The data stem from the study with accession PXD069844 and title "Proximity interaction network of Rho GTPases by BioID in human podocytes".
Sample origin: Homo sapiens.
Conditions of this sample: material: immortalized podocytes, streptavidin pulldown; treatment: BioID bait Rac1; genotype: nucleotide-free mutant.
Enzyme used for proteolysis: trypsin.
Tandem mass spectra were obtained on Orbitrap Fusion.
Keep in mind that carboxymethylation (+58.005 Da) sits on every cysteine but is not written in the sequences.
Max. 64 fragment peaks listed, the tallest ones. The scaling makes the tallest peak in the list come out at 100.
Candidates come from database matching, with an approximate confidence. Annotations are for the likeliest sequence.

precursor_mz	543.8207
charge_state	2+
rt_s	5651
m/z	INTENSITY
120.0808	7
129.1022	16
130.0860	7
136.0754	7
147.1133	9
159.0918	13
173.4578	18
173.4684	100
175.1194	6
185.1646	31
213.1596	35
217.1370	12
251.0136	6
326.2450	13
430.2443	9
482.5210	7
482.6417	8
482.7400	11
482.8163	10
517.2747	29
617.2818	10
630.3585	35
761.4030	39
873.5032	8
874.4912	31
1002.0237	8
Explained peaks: {"175.12": "y1+", "185.16": "a2+", "213.16": "b2+", "326.25": "b3+", "430.24": "y4+", "517.27": "y5+", "630.36": "y6+", "761.40": "y7+", "874.49": "y8+"}
First choice: VLLMLSASPR
Assignment confidence: 0.80
Alternatives: VLIMLSASPR 0.15